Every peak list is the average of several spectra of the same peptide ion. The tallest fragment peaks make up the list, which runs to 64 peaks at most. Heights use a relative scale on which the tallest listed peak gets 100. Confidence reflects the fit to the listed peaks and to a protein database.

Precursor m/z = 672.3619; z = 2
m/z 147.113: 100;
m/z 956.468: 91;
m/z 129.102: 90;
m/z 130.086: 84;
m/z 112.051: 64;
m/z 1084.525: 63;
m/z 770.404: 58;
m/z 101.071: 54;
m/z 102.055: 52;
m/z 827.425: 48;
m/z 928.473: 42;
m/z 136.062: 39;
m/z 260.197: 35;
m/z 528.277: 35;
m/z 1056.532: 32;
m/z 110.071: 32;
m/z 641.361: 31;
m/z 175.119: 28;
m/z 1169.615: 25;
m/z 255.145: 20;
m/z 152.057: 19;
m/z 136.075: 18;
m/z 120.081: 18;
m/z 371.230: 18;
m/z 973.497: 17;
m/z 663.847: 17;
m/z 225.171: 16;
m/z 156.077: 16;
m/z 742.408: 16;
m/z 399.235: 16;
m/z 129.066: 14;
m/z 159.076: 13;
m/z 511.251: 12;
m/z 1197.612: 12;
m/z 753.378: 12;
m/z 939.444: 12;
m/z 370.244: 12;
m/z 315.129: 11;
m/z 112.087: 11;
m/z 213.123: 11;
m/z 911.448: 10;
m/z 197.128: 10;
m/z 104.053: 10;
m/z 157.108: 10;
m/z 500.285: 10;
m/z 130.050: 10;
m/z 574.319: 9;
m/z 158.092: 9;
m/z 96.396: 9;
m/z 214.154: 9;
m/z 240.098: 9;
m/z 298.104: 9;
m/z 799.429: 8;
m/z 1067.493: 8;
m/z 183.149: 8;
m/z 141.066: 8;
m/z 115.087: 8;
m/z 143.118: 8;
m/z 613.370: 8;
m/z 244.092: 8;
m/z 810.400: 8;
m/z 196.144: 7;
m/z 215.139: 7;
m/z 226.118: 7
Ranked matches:
1) RIEELEGEQIK, probability 0.99
Modified residues: none | Share of listed intensity explained: 67% | Bond coverage: 8 of 10
Marked peaks:
y1	147.113
b8	956.468
y1-18	129.102
y1-17	130.086
b9	1084.525
b6	770.404
imm Q	101.071
imm E	102.055
b7	827.425
a8	928.473
y2	260.197
b4	528.277
a9	1056.532
b5	641.361
a10	1169.615
precursor-17^2	663.847
a6	742.408
b3	399.235
b4-17	511.251
b10	1197.612
b6-17	753.378
b8-17	939.444
y3-18	370.244
int. GEQ	315.129
imm R-17	112.087
a4	500.285
y5	574.319
a7	799.429
b9-17	1067.493
a5	613.370
b7-17	810.400

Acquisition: The biological source of the sample is Escherichia coli. The technique used to fragment the peptides was HCD.